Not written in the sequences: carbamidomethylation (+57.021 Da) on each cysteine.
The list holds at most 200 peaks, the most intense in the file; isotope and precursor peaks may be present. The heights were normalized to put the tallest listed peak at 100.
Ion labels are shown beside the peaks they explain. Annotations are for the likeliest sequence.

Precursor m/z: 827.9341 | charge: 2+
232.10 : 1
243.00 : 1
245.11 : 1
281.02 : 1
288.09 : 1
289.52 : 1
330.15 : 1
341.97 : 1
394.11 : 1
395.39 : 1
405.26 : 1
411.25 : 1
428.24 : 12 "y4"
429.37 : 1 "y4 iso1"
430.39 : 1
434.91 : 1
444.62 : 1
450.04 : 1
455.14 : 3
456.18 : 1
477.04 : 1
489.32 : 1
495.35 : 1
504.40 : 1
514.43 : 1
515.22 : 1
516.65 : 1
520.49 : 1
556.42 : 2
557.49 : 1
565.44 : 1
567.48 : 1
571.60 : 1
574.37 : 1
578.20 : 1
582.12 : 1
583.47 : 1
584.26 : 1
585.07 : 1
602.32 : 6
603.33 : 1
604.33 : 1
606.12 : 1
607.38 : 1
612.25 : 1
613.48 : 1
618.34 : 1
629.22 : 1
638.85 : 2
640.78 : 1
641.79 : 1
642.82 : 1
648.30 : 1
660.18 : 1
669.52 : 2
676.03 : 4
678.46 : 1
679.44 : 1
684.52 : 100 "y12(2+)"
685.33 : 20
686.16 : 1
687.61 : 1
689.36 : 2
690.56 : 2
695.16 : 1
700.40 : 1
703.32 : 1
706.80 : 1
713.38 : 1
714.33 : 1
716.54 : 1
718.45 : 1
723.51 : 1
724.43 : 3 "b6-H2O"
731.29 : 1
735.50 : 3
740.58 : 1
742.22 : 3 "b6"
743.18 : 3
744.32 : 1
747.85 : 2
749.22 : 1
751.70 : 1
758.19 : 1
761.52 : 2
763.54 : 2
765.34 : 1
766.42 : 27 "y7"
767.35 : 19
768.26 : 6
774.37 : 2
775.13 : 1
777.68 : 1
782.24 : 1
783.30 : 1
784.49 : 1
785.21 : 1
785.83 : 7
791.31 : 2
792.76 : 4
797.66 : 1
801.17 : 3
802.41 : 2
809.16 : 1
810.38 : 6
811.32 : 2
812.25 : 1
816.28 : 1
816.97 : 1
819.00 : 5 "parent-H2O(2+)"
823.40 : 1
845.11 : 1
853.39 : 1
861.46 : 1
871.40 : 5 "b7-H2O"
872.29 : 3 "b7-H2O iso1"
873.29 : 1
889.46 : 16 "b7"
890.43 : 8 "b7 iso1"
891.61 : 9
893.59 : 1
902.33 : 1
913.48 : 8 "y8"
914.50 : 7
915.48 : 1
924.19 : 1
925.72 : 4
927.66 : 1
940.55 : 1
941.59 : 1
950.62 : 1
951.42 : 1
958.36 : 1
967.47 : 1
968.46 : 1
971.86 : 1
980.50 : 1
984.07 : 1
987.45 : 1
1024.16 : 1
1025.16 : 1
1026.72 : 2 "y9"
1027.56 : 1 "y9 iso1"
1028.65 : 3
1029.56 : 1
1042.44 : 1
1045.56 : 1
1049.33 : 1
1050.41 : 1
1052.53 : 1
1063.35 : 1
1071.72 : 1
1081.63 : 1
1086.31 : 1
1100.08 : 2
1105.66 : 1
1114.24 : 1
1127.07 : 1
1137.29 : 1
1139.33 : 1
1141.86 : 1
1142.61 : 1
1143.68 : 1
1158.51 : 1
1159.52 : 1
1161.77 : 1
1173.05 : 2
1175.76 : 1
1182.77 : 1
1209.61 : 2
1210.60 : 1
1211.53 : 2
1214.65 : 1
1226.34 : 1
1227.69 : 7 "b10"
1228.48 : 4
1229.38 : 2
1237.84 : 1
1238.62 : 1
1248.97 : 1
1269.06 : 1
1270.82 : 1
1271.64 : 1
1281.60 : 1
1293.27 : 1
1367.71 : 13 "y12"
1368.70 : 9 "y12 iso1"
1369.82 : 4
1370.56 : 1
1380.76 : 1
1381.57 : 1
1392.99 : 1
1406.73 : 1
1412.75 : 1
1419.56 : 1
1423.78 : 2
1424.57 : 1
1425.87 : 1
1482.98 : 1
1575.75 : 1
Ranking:
- TWPEDLFPLQPVGR (0.99)
Modified residues: none
Monoisotopic mass: 1653.8515 Da
Precursor mass error: +1.3 ppm
Explained intensity: 46%
Bond coverage: 5 of 13
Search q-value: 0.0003
Precursor neutral mass: 1653.854 Da
Order not shown by the fragments: T1-W2, P3-D5, P8-Q10, P11-R14

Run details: Sample origin: Ceratopteris richardii. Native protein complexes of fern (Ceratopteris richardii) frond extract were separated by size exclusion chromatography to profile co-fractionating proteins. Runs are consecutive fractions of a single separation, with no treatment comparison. The protein sample was treated with trypsin for digestion. For these measurements the instrument was Orbitrap Fusion. Fragment m/z values are accurate only to about 0.5.